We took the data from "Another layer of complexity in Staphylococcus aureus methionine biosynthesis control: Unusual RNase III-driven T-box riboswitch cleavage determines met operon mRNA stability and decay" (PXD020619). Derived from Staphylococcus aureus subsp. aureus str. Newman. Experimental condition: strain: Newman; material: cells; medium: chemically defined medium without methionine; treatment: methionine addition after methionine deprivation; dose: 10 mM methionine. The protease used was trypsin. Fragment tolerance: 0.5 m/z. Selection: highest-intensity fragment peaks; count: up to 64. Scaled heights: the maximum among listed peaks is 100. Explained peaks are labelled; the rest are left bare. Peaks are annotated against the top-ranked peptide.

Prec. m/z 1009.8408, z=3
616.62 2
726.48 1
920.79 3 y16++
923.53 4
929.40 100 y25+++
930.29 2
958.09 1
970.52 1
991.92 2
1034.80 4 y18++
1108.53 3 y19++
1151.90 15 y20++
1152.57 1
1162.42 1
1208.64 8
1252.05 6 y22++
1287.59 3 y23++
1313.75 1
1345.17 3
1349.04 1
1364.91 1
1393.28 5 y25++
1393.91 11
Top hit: EIPDASISFEVFADDLETMEK(+8)EAAILK(+8) (90%)
Modifications: a heavy SILAC label on K21 and a heavy SILAC label on K27; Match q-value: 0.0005; Protein match: Transaldolase (NWMN_1672, A0A0H3K955); Protein's organism: Staphylococcus aureus; Precursor neutral mass: 3026.501 Da; Order taken from the database: E1-I2, P3-D4, S6-I7, E10-V11, F12-K27